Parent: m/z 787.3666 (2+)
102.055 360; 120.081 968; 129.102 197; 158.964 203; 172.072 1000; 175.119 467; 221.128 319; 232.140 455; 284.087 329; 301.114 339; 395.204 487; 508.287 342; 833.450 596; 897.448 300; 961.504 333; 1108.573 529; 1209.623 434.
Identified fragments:
ion	m/z
b_2	172.072
imm(F)	120.081
y_7-CH4SO	833.450
y_9-CH4SO	1108.573
y_3	395.204
y_1	175.119
y_2	232.140
y_10-CH4SO	1209.623
imm(E)	102.055
y_4	508.287
b_3	301.114
y_8-CH4SO	961.504
b_3-NH3	284.087
y_7	897.448
Suggested sequence: NGETFQLM[Oxidation]ELYGR
Est. probability: 99%
PTMs: oxidation on M8
Formula: C68H104N18O23S
Bonds covered: 7 of 12
Measured neutral mass: 1572.719 Da
Stretches of unproven order: N1-G2, T4-Q6, L7-E9

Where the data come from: This one is from Rattus norvegicus. The study defines the protein composition of scent marks deposited by female rats and compares it with voided urine and clitoral gland extracts to identify the tissue origin of scent proteins. Samples come from Brown Norway and Wistar Han laboratory females and from wild-caught females, and were analysed by label-free quantitative proteomics. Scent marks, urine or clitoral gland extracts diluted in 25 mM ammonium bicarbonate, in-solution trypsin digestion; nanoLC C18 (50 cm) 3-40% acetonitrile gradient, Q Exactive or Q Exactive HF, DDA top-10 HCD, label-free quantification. The sample: method: nanoLC-MS/MS, data-dependent acquisition, label-free. The proteins were cleaved with trypsin.